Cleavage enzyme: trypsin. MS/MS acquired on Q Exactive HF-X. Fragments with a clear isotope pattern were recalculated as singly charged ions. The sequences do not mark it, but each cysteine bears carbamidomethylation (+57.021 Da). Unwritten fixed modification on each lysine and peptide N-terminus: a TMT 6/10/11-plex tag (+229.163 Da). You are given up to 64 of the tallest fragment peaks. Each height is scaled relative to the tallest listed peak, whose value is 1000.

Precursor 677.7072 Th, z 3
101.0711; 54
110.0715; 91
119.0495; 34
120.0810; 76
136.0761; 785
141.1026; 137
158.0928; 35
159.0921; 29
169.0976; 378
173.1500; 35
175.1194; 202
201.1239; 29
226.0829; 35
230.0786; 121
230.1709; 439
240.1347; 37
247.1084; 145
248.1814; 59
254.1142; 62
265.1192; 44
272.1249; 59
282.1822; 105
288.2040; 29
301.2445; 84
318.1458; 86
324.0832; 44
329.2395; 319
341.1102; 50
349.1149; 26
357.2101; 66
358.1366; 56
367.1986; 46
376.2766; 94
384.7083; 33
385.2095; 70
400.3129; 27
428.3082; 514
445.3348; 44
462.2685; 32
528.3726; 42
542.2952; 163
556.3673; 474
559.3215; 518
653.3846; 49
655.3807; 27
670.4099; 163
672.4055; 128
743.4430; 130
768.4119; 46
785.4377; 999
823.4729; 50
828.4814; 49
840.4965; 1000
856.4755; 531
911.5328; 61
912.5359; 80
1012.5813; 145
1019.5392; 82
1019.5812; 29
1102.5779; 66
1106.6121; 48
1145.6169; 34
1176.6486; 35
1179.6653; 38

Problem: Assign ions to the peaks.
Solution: 101.0711 [immonium Q], 136.0761 [immonium Y], 141.1026 [AP-28 internal], 158.0928 [y1-17], 169.0976 [AP internal], 175.1194 [y1], 201.1239 [SI internal], 230.0786 [ND internal], 230.1709 [cleaved tag], 240.1347 [APA internal], 247.1084 [YT-18 internal], 254.1142 [PSS-18 internal], 265.1192 [YT internal], 272.1249 [PSS internal], 282.1822 [PAL internal], 288.2040 [y2], 301.2445 [a1], 329.2395 [b1], 358.1366 [QND internal], 385.2095 [LPSS internal], 400.3129 [a2], 428.3082 [b2], 462.2685 [y4], 528.3726 [a3], 542.2952 [y5-17], 556.3673 [b3], 559.3215 [y5], 653.3846 [b4-17], 655.3807 [y6-17], 670.4099 [b4], 672.4055 [y6], 743.4430 [y7], 768.4119 [b5-17], 785.4377 [b5], 823.4729 [y8-17], 828.4814 [a6], 840.4965 [y8], 856.4755 [b6], 911.5328 [y9], 1012.5813 [y10], 1019.5392 [b7], 1102.5779 [b8-18]

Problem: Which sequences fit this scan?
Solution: VVQNDAYTAPALPSSIR, 0.99

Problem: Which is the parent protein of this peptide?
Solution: Polymerase delta-interacting protein 3 (POLDIP3, Q9BY77), residues 230 to 246.

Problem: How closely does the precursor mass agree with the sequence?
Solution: That is an error of -0.1 ppm, since the calculated m/z is 677.7073.

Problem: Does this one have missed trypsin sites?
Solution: Missed sites: 0.

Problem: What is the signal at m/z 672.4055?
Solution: At m/z 672.4055 the ion is y6, which denotes the last 6 residues (LPSSIR), charge 1+.